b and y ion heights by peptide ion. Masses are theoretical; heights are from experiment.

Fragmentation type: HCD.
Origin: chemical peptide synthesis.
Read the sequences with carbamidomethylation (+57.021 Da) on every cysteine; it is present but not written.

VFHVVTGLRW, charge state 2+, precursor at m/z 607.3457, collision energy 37
{"mz": 205.097, "i": 100} "y1", {"mz": 247.144, "i": 20} "b2", {"mz": 361.198, "i": 30} "y2", {"mz": 384.203, "i": 680} "b3", {"mz": 483.271, "i": 80} "b4", {"mz": 484.277, "i": 260} "y8++", {"mz": 531.304, "i": 100} "y4", {"mz": 557.811, "i": 20} "y9++", {"mz": 632.352, "i": 310} "y5", {"mz": 731.420, "i": 1000} "y6",
{"mz": 830.488, "i": 850} "y7", {"mz": 967.547, "i": 220} "y8", {"mz": 1114.616, "i": 30} "y9"

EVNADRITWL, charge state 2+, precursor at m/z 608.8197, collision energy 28
{"mz": 132.102, "i": 280} "y1", {"mz": 229.118, "i": 270} "b2", {"mz": 318.181, "i": 520} "y2", {"mz": 343.161, "i": 80} "b3", {"mz": 414.198, "i": 20} "b4", {"mz": 419.229, "i": 70} "y3", {"mz": 450.233, "i": 30} "b8++", {"mz": 494.764, "i": 30} "y8++", {"mz": 532.313, "i": 10} "y4", {"mz": 543.272, "i": 40} "b9++",
{"mz": 685.326, "i": 50} "b6", {"mz": 688.414, "i": 80} "y5", {"mz": 798.410, "i": 130} "b7", {"mz": 803.441, "i": 260} "y6", {"mz": 874.478, "i": 280} "y7", {"mz": 899.458, "i": 610} "b8", {"mz": 988.521, "i": 1000} "y8", {"mz": 1085.537, "i": 130} "b9"

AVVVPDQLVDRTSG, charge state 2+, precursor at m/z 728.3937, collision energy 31
{"mz": 171.113, "i": 270} "b2", {"mz": 270.181, "i": 680} "b3", {"mz": 369.250, "i": 70} "b4", {"mz": 420.220, "i": 70} "y4", {"mz": 535.247, "i": 60} "y5", {"mz": 544.273, "i": 260} "y10++", {"mz": 593.807, "i": 110} "y11++", {"mz": 634.315, "i": 60} "y6", {"mz": 747.400, "i": 40} "y7", {"mz": 875.458, "i": 80} "y8",
{"mz": 990.485, "i": 60} "y9", {"mz": 1087.538, "i": 1000} "y10", {"mz": 1186.606, "i": 100} "y11", {"mz": 1285.675, "i": 40} "y12"

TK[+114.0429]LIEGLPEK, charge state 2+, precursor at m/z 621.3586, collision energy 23
{"mz": 147.113, "i": 90} "y1", {"mz": 276.155, "i": 40} "y2", {"mz": 344.193, "i": 580} "b2", {"mz": 373.208, "i": 830} "y3", {"mz": 457.277, "i": 340} "b3", {"mz": 486.292, "i": 40} "y4", {"mz": 543.314, "i": 290} "y5", {"mz": 570.361, "i": 220} "b4", {"mz": 570.835, "i": 130} "y9++", {"mz": 672.356, "i": 320} "y6",
{"mz": 699.404, "i": 170} "b5", {"mz": 756.425, "i": 50} "b6", {"mz": 785.440, "i": 450} "y7", {"mz": 869.509, "i": 510} "b7", {"mz": 898.524, "i": 1000} "y8", {"mz": 966.562, "i": 20} "b8", {"mz": 1095.604, "i": 60} "b9"

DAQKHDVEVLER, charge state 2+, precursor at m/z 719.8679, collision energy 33
{"mz": 175.119, "i": 250} "y1", {"mz": 187.071, "i": 170} "b2", {"mz": 304.162, "i": 40} "y2", {"mz": 315.130, "i": 100} "b3", {"mz": 417.246, "i": 60} "y3", {"mz": 443.225, "i": 20} "b4", {"mz": 498.759, "i": 270} "y8++", {"mz": 516.314, "i": 110} "y4", {"mz": 562.807, "i": 200} "y9++", {"mz": 580.284, "i": 60} "b5",
{"mz": 645.357, "i": 100} "y5", {"mz": 662.354, "i": 200} "y11++", {"mz": 695.311, "i": 50} "b6", {"mz": 744.425, "i": 300} "y6", {"mz": 859.452, "i": 500} "y7", {"mz": 923.422, "i": 30} "b8", {"mz": 996.511, "i": 1000} "y8", {"mz": 1124.606, "i": 190} "y9", {"mz": 1135.574, "i": 20} "b10", {"mz": 1264.617, "i": 30} "b11"

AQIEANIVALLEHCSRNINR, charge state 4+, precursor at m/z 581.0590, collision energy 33
{"mz": 175.119, "i": 50} "y1", {"mz": 200.103, "i": 410} "b2", {"mz": 313.187, "i": 30} "b3", {"mz": 460.230, "i": 20} "y7++", {"mz": 471.246, "i": 20} "y11+++", {"mz": 494.925, "i": 30} "y12+++", {"mz": 527.947, "i": 20} "y13+++", {"mz": 528.759, "i": 170} "y8++", {"mz": 593.281, "i": 190} "y9++", {"mz": 627.310, "i": 50} "b6",
{"mz": 649.823, "i": 300} "y10++", {"mz": 706.365, "i": 330} "y11++", {"mz": 740.394, "i": 60} "b7", {"mz": 741.883, "i": 1000} "y12++", {"mz": 791.418, "i": 850} "y13++", {"mz": 847.960, "i": 190} "y14++", {"mz": 904.981, "i": 210} "y15++", {"mz": 940.500, "i": 380} "y16++", {"mz": 1005.021, "i": 120} "y17++"

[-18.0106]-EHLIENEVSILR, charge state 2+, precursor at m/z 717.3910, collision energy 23
{"mz": 175.119, "i": 100} "y1", {"mz": 249.098, "i": 630} "b2", {"mz": 288.203, "i": 150} "y2", {"mz": 362.182, "i": 900} "b3", {"mz": 401.287, "i": 60} "y3", {"mz": 475.266, "i": 530} "b4", {"mz": 488.319, "i": 270} "y4", {"mz": 587.388, "i": 170} "y5", {"mz": 593.346, "i": 30} "y10++", {"mz": 604.309, "i": 330} "b5",
{"mz": 716.430, "i": 130} "y6", {"mz": 718.352, "i": 100} "b6", {"mz": 830.473, "i": 470} "y7", {"mz": 847.394, "i": 140} "b7", {"mz": 946.463, "i": 150} "b8", {"mz": 959.516, "i": 1000} "y8", {"mz": 1033.495, "i": 40} "b9", {"mz": 1072.600, "i": 490} "y9", {"mz": 1185.684, "i": 220} "y10", {"mz": 1259.663, "i": 60} "b11"